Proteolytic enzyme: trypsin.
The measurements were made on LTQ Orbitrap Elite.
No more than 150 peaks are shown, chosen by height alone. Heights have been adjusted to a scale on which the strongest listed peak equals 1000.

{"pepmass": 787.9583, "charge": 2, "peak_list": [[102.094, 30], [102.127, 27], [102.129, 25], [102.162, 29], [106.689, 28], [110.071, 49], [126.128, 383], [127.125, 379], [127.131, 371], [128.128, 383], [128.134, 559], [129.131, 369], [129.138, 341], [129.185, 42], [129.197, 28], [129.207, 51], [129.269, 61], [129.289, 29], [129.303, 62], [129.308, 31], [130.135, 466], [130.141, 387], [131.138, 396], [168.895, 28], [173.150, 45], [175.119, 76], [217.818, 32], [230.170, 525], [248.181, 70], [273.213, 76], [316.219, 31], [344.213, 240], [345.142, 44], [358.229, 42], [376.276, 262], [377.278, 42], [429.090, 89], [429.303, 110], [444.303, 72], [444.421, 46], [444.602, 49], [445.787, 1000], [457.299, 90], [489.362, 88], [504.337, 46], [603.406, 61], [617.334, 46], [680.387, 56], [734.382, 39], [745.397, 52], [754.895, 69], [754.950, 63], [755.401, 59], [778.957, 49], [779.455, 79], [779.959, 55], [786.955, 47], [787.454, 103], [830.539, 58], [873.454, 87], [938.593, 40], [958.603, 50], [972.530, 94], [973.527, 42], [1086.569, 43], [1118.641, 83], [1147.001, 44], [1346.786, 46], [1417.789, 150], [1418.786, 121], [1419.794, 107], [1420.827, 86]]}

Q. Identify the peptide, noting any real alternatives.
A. [+229.1629]-NIC[+57.0215]QQVNIK[+229.1629]
Reliability: very strong, 99%

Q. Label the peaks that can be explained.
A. 126.128 [tag reporter], 127.125 [tag reporter], 127.131 [tag reporter], 128.128 [tag reporter], 128.134 [tag reporter], 129.131 [tag reporter], 129.138 [tag reporter], 130.135 [tag reporter], 130.141 [tag reporter], 131.138 [tag reporter], 316.219 [a1], 344.213 [b1], 376.276 [y1], 377.278 [y1+i], 429.303 [a2], 457.299 [b2], 489.362 [y2], 603.406 [y3], 617.334 [b3], 745.397 [b4], 778.957 [p-H2O(2+)], 779.455 [p-NH3(2+)], 779.959 [p-NH3(2+)+i], 830.539 [y5], 873.454 [b5], 958.603 [y6], 972.530 [b6], 973.527 [b6+i], 1086.569 [b7], 1118.641 [y7]

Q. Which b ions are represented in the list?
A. b1, b2, b3, b4, b5, b6 and b7.

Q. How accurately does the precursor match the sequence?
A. Calculated m/z: 787.9581; error: +0.3 ppm.

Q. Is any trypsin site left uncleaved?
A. No site was missed.